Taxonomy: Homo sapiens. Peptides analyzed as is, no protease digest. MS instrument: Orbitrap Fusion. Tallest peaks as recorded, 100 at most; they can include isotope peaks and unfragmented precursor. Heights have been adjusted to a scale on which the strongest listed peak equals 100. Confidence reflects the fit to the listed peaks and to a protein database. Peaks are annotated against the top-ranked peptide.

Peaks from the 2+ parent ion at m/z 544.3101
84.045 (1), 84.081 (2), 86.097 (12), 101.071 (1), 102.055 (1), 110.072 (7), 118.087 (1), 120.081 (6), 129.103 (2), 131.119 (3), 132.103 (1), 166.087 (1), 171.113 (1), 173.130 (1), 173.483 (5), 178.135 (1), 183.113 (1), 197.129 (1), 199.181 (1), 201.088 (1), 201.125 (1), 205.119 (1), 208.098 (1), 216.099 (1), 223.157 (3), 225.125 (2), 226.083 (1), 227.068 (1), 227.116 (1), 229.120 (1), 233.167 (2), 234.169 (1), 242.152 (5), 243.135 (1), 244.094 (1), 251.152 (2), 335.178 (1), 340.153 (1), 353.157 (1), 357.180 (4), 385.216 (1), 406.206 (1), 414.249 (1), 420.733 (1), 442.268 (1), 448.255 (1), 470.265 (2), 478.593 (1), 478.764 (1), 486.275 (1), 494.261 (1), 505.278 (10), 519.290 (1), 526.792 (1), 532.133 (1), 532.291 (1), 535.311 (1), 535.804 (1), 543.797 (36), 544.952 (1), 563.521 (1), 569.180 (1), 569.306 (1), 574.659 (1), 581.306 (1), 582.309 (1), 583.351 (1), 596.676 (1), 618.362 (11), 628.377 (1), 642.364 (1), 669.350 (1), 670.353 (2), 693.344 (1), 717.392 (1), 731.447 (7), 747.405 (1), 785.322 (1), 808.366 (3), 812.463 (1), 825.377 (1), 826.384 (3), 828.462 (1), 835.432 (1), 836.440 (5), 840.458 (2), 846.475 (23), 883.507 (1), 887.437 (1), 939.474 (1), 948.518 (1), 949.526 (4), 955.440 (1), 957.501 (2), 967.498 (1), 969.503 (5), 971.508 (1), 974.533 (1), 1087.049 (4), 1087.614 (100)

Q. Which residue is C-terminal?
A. Valine, i.e. V.

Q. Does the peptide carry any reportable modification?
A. Negative.

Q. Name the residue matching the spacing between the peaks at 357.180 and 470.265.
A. The gap is 113.085, which matches leucine or isoleucine (L/I), residue mass 113.084.

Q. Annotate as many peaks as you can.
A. {"118.087": "y1 +V", "205.119": "y2 +S", "448.255": "y4 +SR", "505.278": "y5 +G", "618.362": "y6 +L", "731.447": "y7 +I", "846.475": "y8 +D", "974.533": "y9 +Q", "242.152": "b2 +LQ", "357.180": "b3 +D", "470.265": "b4 +I", "583.351": "b5 +L", "883.507": "b8 +GSR", "828.462": "y8-H2O", "957.501": "y9-NH3", "478.764": "y9-H2O^2+", "225.125": "b2-NH3", "340.153": "b3-NH3", "442.268": "a4", "535.311": "parent-H2O^2+", "535.804": "parent-NH3^2+", "1087.614": "parent", "414.249": "int. LGSR", "84.045": "Imm-Q-NH3", "86.097": "Imm-L/I", "101.071": "Imm-Q"}

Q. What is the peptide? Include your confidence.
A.
#1 LQDILGSRSV [high, 99%]

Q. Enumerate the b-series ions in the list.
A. b2, b3, b4, b5 and b8.